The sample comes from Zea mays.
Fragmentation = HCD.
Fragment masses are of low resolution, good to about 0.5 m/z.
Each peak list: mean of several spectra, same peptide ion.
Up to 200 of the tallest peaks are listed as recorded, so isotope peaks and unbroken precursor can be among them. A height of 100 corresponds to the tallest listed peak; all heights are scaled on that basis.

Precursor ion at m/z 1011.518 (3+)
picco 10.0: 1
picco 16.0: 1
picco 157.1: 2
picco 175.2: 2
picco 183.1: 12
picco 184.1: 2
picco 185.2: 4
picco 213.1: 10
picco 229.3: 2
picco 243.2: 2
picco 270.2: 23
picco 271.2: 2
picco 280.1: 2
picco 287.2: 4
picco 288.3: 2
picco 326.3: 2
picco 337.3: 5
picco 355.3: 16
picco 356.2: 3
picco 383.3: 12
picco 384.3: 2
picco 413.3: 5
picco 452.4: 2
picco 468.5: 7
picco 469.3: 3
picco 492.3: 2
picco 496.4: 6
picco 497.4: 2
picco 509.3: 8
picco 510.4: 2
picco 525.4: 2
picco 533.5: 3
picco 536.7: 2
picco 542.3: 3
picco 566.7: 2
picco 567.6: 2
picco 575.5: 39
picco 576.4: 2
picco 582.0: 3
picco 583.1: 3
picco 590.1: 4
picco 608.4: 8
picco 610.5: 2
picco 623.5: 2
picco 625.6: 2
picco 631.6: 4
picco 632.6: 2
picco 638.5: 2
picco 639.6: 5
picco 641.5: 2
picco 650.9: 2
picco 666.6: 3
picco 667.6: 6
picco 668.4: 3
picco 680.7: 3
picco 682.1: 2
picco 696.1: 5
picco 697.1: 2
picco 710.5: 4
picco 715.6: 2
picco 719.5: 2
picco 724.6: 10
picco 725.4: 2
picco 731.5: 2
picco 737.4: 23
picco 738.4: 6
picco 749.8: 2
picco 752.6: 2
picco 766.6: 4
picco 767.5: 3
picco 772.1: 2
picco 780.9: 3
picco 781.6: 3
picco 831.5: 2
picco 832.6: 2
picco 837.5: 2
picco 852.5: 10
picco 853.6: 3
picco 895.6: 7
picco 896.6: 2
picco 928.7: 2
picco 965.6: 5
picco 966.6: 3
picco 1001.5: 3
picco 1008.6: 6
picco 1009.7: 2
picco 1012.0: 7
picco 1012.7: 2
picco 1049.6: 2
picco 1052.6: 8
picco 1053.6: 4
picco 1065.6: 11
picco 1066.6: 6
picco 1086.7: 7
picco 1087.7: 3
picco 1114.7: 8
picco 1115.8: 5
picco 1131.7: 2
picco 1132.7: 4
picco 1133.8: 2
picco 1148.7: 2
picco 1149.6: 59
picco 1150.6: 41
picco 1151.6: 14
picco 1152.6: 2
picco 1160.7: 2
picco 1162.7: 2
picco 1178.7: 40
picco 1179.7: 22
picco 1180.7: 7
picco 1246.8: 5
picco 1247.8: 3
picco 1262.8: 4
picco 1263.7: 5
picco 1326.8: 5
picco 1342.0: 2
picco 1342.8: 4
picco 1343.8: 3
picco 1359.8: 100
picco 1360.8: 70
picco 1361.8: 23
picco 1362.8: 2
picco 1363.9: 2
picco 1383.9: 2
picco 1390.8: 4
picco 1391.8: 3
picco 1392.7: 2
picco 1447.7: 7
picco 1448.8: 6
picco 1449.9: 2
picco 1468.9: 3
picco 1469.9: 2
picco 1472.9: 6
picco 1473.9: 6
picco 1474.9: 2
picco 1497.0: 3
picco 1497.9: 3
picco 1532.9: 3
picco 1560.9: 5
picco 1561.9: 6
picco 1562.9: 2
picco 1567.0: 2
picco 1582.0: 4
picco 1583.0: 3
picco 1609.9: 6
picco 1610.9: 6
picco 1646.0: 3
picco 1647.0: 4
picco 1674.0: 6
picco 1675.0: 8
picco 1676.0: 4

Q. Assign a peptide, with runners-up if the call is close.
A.
* SREFM(ox)VELGLPDGLLPLPSLDEVGYNR (prob. 99%)

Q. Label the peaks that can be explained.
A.
* 1359.8 = y12
* 1360.8 = y12 iso1
* 1149.6 = y10
* 1150.6 = y10 iso1
* 1178.7 = b10
* 575.5 = y10²⁺
* 737.4 = y6
* 1179.7 = b10 iso1
* 355.3 = b3-H2O
* 1065.6 = b9
* 852.5 = y7
* 724.6 = b13²⁺
* 509.3 = y4
* 1675.0 = b15 iso1
* 608.4 = y5
* 1052.6 = y9
* 1447.7 = b13
* 895.6 = b7
* 1674.0 = b15
* 1066.6 = b9 iso1
* 1472.9 = y13
* 1008.6 = b8
* 1561.9 = b14 iso1
* 1448.8 = b13 iso1
* 1473.9 = y13 iso1
* 1560.9 = b14
* 965.6 = y8
* 1342.8 = y12-NH3
* 1053.6 = y9 iso1
* 1390.8 = b12
* 1391.8 = b12 iso1
* 966.6 = y8 iso1
* 853.6 = y7 iso1
* 1343.8 = y12-NH3 iso1
* 1009.7 = b8 iso1
* 896.6 = b7 iso1
* 510.4 = y4 iso1
* 837.5 = b15²⁺
* 452.4 = y3
* 1148.7 = b21²⁺
* 1160.7 = b10-H2O

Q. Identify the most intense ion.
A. For m/z 1359.8, the assignment is y12: the last 12 residues (PLPSLDEVGYNR), charge 1+.

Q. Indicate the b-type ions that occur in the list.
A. b7, b8, b9, b10, b12, b13, b14, b15 and b21.

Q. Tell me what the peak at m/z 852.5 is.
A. m/z 852.5, ion y7, the last 7 residues (DEVGYNR), charge 1+.